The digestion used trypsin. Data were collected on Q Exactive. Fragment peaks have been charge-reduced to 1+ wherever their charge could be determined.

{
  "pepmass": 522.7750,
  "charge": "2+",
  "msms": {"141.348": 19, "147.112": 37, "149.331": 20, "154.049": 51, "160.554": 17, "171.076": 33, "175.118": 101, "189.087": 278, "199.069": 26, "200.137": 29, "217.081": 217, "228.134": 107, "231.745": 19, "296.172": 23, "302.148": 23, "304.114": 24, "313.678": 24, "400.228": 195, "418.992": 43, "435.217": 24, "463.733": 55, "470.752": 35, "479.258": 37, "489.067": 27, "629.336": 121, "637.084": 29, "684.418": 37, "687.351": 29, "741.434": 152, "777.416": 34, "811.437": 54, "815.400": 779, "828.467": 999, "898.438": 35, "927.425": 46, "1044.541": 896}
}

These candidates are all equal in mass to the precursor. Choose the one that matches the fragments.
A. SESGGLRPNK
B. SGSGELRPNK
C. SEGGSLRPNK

The answer is A. Matched b and y fragment ions: 8 for A, 4 for B and 6 for C.

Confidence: confident, 99%
Identified fragments: 147.112 is y1; 189.087 is a2; 199.069 is b2-H2O; 217.081 is b2; 228.134 is internal-GGL; 304.114 is b3; 479.258 is y9++; 684.418 is y6; 741.434 is y7; 811.437 is y8-NH3; 828.467 is y8; 898.438 is b9; 1044.541 is prec